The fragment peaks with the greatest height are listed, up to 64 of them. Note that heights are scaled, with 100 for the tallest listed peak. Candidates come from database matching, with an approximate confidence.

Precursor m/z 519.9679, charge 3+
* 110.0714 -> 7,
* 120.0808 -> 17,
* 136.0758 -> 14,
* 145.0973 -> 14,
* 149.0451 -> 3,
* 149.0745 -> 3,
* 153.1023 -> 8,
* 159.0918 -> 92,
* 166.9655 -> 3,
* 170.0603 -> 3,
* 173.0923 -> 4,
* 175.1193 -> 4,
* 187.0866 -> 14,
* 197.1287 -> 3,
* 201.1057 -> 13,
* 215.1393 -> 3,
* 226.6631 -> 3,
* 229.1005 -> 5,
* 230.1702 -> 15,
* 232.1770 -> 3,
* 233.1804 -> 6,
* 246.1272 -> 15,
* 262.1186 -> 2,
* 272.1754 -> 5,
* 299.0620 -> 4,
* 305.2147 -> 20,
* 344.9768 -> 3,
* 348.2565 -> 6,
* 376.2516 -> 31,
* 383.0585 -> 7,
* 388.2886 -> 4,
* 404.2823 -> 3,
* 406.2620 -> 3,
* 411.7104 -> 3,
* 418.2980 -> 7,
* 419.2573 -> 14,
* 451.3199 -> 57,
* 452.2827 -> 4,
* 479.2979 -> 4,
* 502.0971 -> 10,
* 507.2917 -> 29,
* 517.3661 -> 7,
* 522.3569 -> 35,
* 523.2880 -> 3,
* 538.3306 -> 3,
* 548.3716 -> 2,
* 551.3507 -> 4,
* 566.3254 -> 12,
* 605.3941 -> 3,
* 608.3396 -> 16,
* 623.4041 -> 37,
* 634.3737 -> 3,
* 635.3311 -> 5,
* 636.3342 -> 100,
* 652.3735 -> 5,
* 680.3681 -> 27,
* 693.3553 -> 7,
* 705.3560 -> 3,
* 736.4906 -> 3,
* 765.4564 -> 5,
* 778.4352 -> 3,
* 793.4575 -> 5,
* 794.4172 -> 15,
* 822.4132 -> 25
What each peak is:
451.3199,y1 +K[TMTpro]
522.3569,y2 +A
623.4041,y3 +T
736.4906,y4 +I
376.2516,b1 +[TMTpro]-A
507.2917,b2 +M
636.3342,b3 +E
822.4132,b4 +W
605.3941,y3-H2O
348.2565,a1
479.2979,a2
608.3396,a3
794.4172,a4
145.0973,int(TA-CO)
173.0923,int(TA)
197.1287,int(IT-H2O)
215.1393,int(IT)
159.0918,imm(W)
305.2147,cleaved tag
Candidate: [TMTpro]-AMEWITAK[TMTpro], firm
Modifications: a TMTpro tag on the N-terminus and a TMTpro tag on K8
Precursor mass error: -4.0 ppm
Explained intensity: 62%
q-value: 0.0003
Taxon: Homo sapiens
Order not fixed by the main ion series: none

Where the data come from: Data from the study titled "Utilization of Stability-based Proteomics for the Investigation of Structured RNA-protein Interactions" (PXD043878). This sample is of Homo sapiens origin. Sample conditions: strain: LNCaP; material: nuclear lysate. The proteins had been digested by trypsin. Fragmentation: HCD; instrument: Orbitrap Exploris 480.